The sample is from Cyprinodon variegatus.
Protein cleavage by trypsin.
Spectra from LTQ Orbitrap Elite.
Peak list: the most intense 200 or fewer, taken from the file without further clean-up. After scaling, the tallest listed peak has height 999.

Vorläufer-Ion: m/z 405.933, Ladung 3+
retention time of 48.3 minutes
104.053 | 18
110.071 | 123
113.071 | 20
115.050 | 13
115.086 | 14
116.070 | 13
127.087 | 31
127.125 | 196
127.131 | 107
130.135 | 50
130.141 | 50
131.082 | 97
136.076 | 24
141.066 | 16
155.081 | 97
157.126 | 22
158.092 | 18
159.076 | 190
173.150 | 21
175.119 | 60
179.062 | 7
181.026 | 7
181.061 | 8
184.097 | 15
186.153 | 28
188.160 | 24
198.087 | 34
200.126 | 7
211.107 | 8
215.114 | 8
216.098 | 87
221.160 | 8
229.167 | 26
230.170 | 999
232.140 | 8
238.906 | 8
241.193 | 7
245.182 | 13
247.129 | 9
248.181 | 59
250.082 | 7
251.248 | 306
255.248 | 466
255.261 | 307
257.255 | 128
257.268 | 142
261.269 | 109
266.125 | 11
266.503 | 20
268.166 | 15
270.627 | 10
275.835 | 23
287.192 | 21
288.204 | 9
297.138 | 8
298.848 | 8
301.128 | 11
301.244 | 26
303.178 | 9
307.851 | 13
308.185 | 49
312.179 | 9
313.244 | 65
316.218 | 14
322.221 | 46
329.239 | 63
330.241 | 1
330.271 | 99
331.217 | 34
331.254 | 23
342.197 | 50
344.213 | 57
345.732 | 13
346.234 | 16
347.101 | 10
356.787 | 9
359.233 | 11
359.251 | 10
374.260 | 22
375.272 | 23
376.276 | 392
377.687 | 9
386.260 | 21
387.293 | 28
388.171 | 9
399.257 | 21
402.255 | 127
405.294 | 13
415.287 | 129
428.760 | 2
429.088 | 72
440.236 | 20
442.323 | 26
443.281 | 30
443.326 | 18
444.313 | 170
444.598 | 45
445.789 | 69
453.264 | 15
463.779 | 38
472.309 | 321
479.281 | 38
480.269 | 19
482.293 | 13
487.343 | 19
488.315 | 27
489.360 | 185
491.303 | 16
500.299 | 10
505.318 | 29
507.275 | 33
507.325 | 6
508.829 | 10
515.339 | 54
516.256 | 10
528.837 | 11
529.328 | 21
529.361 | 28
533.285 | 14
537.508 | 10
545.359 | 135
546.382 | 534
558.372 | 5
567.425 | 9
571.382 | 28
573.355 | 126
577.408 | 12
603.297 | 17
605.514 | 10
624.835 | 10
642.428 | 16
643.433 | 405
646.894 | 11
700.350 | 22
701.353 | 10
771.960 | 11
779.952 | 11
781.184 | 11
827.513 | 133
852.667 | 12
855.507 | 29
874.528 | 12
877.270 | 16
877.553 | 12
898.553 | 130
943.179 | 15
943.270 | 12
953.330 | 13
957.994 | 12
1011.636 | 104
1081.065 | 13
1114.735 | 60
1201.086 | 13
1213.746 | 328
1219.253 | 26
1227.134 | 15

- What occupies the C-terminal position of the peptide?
  K = lysine.

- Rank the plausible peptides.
  * TGGK[TMT6plex]PGLK[TMT6plex] [confident, 99%]

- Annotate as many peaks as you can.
  reporter at 127.125; reporter at 127.131; reporter at 130.135; reporter at 130.141; b2-H2O at 141.066; b2 at 159.076; b3-H2O at 198.087; b3 at 216.098; intact tag at 230.170; y2(2+) at 245.182; PGL internal at 268.166; y4(2+) at 322.221; y1-NH3 at 359.251; y1 at 376.276; GGK[TMT6plex] internal at 472.309; y2 at 489.360; y6(2+) at 529.361; a4 at 545.359; y3 at 546.382; b4 at 573.355; y4 at 643.433; y7 at 1114.735

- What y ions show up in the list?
  y1, y2, y3, y4, y6 and y7.

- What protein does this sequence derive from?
  Amylo-alpha-1, 6-glucosidase, 4-alpha-glucanotransferase a (A0A3Q2DR60), residues 325 to 332.